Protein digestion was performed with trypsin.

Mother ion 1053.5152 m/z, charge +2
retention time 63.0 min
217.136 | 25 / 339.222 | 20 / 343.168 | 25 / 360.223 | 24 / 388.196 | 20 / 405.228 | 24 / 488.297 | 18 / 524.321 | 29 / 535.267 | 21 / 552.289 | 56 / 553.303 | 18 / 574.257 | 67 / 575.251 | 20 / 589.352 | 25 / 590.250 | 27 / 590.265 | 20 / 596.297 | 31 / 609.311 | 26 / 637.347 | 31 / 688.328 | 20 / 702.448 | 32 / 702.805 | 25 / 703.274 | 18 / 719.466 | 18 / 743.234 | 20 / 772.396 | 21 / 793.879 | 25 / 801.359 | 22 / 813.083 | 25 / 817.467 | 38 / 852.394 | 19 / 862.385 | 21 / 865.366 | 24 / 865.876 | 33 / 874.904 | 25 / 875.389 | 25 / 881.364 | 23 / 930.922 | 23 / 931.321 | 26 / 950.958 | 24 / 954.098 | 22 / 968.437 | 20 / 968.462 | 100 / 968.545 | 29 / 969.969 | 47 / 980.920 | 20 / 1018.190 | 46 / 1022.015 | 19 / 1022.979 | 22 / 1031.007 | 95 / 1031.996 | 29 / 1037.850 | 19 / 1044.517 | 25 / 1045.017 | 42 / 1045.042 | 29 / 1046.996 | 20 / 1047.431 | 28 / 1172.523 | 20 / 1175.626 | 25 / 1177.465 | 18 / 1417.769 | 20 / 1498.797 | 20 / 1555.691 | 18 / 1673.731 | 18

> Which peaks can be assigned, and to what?
b3	405.228
b4	552.289
y5	589.352
b5	609.311
y6	702.448
b11(2+)	702.805
y7	817.467
b14-H2O(2+)	865.366
b15(2+)	930.922
y16(2+)	968.462
parent-H2O(2+)	1044.517
parent-NH3(2+)	1045.017
b8	1047.431

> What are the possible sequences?
[Carbamidomethyl]-IPHFGYC[Carbamidomethyl]DEIDLTELVK (high)